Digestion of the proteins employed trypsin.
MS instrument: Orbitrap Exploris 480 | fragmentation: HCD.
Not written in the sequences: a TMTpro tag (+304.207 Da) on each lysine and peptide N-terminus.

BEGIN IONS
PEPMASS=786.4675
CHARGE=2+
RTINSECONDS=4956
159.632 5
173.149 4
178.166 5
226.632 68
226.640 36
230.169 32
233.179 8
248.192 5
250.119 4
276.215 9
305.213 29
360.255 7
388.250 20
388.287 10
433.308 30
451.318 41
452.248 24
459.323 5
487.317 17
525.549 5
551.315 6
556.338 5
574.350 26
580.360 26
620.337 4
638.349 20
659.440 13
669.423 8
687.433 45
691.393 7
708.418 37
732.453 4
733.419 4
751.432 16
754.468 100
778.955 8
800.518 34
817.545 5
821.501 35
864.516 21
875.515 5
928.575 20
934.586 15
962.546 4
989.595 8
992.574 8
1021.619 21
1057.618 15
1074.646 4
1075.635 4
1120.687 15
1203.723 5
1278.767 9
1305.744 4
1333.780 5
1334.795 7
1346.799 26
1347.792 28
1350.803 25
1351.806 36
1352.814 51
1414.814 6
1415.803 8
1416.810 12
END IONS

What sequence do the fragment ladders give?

The precursor has m/z 786.4675 and charge 2+, which gives a neutral mass of 1570.920 Da.

The y ladder begins at 19.018 (water plus a proton) and is read from the C-terminus:
y1 451.318: +432.300 = K(+304.21)
y2 580.360: +129.042 = E
y3 708.418: +128.058 = Q
y4 821.501: +113.083 = L/I
y5 934.586: +113.085 = L/I
y6 1021.619: +87.033 = S
y7 1120.687: +99.068 = V
Interval from the last y ion to the full peptide (MH+): 451.24 = M(+15.99) with the terminal +304.21

b series | from N-terminus | start H+ (1.007):
b1 452.248: +451.241 = M(+15.99) with the terminal +304.21
b2 551.315: +99.067 = V
b3 638.349: +87.034 = S
b4 751.432: +113.083 = L/I
b5 864.516: +113.084 = L/I
b6 992.574: +128.058 = Q
(MH+ - H2O) less the final b ion: 561.34 = a gap that could be E + K(+304.21)

Peptide matched to the spectrum: M(+15.99)VSLLQEK, computed mass 1570.925 Da. The masses do not tell L from I, so that choice is not read from the ladders.

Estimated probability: 0.99
Peak labels:
451.318 → y1 +K
580.360 → y2 +E
708.418 → y3 +Q
821.501 → y4 +L
934.586 → y5 +L
1021.619 → y6 +S
1120.687 → y7 +V
452.248 → b1 +M(+15.99)
551.315 → b2 +V
638.349 → b3 +S
751.432 → b4 +L
864.516 → b5 +L
992.574 → b6 +Q
433.308 → y1-H2O
691.393 → y3-NH3
487.317 → b2-CH4SO
574.350 → b3-CH4SO
620.337 → b3-H2O
687.433 → b4-CH4SO
733.419 → b4-H2O
800.518 → b5-CH4SO
928.575 → b6-CH4SO
1057.618 → b7-CH4SO
754.468 → prec-CH4SO 2+
305.213 → intact tag